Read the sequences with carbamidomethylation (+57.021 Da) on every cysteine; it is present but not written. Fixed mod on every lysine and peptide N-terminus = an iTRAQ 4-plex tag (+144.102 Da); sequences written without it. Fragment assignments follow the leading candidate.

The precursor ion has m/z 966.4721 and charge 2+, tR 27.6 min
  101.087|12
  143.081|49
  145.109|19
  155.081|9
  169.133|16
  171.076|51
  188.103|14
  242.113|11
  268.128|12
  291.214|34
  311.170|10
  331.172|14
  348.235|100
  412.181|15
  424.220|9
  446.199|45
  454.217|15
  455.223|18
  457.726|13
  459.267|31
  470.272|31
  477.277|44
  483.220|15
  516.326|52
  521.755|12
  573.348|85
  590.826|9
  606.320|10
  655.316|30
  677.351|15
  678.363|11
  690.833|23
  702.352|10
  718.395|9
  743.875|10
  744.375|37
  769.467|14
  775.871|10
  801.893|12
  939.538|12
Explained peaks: 291.214 [y1 +K]; 348.235 [y2 +G]; 477.277 [y3 +E]; 606.320 [y4 +E]; 677.351 [y5 +A]; 743.875 [y10++]; 331.172 [b2 +AD]; 446.199 [b3 +D]; 718.395 [b4 +K]; 459.267 [y3-H2O]; 145.109 [tag ion]
What it could be:
#1 ADDKETCFAEEGK 0.99
Monoisotopic mass: 1930.9308 Da; Bond coverage: 8 of 12; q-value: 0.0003; Source protein: Albumin (ALB, P02768); Residues: 585-597

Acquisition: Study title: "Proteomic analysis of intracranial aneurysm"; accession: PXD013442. Species of origin: Homo sapiens. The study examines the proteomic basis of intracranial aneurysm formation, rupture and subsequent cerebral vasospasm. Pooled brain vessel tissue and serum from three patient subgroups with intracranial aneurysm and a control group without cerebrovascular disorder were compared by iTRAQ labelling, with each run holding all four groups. The sample: material: brain vessel tissue; groups in itraq mix: control and three intracranial aneurysm subgroups (pooled). Protease used: trypsin. These are HCD spectra acquired on LTQ Orbitrap.